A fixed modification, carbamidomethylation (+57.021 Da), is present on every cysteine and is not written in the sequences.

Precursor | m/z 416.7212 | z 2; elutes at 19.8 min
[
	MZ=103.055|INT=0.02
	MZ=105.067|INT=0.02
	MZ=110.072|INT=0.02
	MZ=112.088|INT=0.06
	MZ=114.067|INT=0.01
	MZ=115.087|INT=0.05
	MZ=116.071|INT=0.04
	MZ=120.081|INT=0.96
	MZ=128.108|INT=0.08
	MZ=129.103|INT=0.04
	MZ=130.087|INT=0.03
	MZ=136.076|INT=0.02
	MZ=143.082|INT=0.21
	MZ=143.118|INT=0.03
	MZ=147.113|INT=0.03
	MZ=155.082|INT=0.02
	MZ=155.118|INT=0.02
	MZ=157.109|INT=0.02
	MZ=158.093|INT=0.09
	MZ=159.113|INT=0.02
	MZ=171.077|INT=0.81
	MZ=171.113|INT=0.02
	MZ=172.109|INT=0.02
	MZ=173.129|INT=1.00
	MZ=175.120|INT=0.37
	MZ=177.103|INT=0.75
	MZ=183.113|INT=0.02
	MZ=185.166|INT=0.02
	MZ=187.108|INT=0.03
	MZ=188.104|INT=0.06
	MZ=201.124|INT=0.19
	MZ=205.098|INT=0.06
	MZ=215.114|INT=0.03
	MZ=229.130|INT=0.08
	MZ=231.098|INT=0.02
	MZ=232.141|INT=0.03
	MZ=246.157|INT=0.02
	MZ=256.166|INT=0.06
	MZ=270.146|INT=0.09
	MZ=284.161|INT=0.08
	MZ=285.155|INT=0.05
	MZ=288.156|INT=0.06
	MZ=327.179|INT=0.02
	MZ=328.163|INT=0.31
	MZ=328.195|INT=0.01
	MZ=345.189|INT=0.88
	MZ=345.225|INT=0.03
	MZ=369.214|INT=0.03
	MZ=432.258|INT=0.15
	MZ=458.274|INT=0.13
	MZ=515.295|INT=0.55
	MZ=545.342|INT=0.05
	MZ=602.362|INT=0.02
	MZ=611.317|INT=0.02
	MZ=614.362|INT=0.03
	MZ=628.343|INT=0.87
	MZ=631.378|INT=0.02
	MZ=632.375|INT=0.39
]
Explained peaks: 175.120 -> y(1) +R | 232.141 -> y(2) +G | 345.189 -> y(3) +P[Oxidation] | 458.274 -> y(4) +I | 515.295 -> y(5) +G | 628.343 -> y(6) +P[Oxidation] | 205.098 -> b(2) +GF | 157.109 -> y(1)-H2O | 158.093 -> y(1)-NH3 | 215.114 -> y(2)-NH3 | 327.179 -> y(3)-H2O | 328.163 -> y(3)-NH3 | 611.317 -> y(6)-NH3 | 177.103 -> a(2) | 143.082 -> internal P[Oxidation]G-CO | 143.118 -> internal GI-CO | 171.077 -> internal P[Oxidation]G | 171.113 -> internal GI | 284.161 -> internal P[Oxidation]GI | 112.088 -> imm. R-NH3 | 120.081 -> imm. F
Likeliest peptide: GFP[Oxidation]GIP[Oxidation]GR (highly likely, 90%)
Chemical formula: C37H57N11O11
Matched intensity: 69%
Cleavages seen: 6 of 7
Observed mass: 831.428 Da
Residues the ladder does not order: G1-F2

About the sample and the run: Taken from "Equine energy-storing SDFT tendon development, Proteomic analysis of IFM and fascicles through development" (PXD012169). Sample source (organism): Equus caballus. Proteins were subjected to digestion with trypsin. The experiment used Q Exactive as its mass spectrometer.